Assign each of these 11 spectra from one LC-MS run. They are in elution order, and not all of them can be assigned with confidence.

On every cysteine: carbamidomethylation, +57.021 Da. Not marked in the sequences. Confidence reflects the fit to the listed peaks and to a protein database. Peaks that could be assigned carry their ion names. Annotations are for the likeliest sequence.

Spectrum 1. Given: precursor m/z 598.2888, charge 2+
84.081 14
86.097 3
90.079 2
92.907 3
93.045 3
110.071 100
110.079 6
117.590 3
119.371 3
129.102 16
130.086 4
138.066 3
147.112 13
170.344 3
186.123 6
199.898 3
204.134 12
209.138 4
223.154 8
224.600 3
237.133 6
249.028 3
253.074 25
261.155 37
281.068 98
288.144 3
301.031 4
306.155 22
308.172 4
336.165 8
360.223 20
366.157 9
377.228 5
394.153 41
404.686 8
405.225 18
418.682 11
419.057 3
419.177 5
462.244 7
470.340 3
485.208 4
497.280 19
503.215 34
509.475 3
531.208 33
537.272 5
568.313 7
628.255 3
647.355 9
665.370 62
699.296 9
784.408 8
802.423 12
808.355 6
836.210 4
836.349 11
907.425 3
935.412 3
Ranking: no reliable match

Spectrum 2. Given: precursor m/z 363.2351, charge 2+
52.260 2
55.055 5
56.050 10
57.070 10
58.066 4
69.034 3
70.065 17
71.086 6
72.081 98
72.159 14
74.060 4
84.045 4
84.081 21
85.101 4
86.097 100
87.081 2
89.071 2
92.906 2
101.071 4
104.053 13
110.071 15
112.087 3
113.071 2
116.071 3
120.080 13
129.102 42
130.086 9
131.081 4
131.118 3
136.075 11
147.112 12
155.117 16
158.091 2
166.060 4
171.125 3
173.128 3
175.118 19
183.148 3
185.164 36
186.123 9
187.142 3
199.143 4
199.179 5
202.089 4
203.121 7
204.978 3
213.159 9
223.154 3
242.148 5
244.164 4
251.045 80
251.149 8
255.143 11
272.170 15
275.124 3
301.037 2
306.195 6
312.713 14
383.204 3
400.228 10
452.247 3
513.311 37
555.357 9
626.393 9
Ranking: unknown

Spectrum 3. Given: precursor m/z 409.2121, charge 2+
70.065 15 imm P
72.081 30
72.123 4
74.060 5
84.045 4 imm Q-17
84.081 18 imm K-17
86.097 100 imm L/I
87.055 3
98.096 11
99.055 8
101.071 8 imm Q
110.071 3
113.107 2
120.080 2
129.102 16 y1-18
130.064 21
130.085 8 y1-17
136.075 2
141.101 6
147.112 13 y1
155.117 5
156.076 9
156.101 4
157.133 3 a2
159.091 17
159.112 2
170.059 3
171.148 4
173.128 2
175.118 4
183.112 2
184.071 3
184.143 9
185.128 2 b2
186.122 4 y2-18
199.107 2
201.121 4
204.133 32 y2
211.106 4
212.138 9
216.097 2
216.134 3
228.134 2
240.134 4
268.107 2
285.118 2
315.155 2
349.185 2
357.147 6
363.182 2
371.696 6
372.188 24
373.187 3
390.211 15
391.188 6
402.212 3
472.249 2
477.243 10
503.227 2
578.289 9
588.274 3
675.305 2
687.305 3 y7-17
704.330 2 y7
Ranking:
- LAQGPM(ox)GK (25%)

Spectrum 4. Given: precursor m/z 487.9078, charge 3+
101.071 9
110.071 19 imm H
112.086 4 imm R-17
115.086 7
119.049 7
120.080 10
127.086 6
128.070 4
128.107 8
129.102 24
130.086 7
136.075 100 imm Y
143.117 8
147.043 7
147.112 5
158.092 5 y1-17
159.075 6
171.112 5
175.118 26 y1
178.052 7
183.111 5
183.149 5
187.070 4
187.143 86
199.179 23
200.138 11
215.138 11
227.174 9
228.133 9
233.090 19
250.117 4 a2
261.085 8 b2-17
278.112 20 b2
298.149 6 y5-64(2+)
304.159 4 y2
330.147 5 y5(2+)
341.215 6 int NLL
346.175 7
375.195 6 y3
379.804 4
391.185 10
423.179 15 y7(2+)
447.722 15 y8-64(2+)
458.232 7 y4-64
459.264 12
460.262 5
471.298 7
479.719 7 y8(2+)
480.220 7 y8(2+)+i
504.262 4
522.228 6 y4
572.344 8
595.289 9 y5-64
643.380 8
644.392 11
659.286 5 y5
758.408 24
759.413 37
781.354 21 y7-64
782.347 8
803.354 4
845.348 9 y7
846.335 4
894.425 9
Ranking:
- YNLLIGEHM(ox)AER (99%)
Likely co-fragmented peptide: TLDALNAVR (2+, m/z 486.77): 215.14 [b2], 459.26 [y4], 572.34 [y5], 643.38 [y6], 758.41 [y7]

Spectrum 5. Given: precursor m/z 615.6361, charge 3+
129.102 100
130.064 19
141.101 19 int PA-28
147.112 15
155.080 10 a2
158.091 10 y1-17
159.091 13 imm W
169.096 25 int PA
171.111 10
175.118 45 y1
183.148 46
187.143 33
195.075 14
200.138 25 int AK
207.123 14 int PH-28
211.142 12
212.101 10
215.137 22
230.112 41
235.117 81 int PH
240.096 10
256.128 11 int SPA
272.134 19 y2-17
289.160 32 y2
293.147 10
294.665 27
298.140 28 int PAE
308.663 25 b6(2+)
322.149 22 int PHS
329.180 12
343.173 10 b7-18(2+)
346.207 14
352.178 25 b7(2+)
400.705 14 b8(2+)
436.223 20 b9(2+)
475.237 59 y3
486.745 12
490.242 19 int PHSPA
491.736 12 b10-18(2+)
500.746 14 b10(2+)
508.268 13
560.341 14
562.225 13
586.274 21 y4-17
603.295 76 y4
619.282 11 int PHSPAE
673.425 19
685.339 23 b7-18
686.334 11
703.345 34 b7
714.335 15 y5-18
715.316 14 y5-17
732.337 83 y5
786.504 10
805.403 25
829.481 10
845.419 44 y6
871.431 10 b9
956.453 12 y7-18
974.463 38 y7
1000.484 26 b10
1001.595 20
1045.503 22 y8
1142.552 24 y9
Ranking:
- (pyro)-QAAKPHSPAELEQWNR (99%)
Likely co-fragmented peptide: TQNTILTLAQK (2+, m/z 615.85): 147.11 [y1], 230.11 [b2], 346.21 [y3], 560.34 [y5], 786.50 [y7], 1001.60 [y9]

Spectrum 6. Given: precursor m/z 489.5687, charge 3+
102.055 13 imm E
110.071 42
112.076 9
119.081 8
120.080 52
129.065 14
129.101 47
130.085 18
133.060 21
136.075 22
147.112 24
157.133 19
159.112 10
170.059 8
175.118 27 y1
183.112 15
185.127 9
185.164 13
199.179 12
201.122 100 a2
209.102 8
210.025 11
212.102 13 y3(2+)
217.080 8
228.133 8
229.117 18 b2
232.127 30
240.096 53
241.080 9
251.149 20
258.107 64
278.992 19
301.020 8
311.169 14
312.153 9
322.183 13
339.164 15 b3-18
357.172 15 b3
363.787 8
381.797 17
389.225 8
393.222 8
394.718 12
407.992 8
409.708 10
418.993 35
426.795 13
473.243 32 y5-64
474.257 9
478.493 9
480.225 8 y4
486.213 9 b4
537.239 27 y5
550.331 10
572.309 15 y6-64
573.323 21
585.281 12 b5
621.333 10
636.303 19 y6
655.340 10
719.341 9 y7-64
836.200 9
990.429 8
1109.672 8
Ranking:
- DIQEVVM(ox)VGGM(ox)TR (99%)

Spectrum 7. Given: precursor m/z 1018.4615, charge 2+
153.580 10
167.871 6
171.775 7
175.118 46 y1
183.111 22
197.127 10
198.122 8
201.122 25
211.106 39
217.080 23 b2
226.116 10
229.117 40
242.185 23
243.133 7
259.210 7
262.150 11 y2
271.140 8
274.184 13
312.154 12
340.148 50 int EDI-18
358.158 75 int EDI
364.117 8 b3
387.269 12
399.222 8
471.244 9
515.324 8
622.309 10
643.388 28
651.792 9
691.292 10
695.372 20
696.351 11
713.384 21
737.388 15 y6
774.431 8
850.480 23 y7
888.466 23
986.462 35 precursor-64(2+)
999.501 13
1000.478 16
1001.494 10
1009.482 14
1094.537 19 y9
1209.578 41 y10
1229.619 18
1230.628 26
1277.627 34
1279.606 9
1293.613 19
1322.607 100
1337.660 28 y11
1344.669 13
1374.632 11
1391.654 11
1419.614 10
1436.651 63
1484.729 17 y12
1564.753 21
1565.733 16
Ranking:
- SEM(ox)STFKDEDIFNTISR (99%)

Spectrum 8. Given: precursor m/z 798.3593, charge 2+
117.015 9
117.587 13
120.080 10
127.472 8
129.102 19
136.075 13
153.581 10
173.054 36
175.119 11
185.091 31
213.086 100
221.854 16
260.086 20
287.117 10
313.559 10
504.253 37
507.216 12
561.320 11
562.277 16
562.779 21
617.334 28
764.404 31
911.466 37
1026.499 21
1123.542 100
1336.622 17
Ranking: unknown
Some peaks fit a peptide that may have been co-isolated: DGSPDPDFFLNQSR (2+, m/z 797.86): 173.05 [b2], 175.12 [y1], 260.09 [b3], 504.25 [y4], 617.33 [y5], 764.40 [y6], 1026.50 [y8]

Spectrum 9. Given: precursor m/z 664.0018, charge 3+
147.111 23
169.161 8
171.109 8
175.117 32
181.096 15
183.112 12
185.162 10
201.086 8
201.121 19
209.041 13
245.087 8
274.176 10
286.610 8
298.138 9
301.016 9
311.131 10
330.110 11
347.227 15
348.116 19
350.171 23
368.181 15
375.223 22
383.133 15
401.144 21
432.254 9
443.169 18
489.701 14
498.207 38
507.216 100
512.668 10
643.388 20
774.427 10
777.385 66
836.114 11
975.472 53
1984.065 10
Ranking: not identified

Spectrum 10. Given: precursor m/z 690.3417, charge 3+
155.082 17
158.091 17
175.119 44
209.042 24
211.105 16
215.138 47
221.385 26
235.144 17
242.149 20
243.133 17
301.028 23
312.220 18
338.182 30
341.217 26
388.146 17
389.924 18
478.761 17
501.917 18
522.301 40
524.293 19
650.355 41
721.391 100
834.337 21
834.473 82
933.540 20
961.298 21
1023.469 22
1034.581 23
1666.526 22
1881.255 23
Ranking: unknown

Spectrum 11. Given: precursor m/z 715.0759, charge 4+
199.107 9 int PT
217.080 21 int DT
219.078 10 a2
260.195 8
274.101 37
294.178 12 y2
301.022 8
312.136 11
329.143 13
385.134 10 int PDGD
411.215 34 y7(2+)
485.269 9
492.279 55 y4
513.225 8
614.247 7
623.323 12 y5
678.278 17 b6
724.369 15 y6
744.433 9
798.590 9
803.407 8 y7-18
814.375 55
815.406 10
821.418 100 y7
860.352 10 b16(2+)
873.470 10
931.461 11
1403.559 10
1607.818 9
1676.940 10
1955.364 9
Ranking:
- DMKDTSPDGDKIGDDEFAVPTMPTFK (90%)

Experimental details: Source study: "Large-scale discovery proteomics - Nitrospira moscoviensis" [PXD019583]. Species of origin: Nitrospira moscoviensis. Sample conditions: run type: fraction series; strain: M-1; genome: NZ_CP011801.1; material: cells; medium: NOB mineral salts medium with nitrite; setting: membrane bioreactor, steady state; extract: soluble protein fraction, high pH reversed-phase fractionated; fraction: high pH fraction 4. Cleavage enzyme: trypsin. Which instrument? Q Exactive.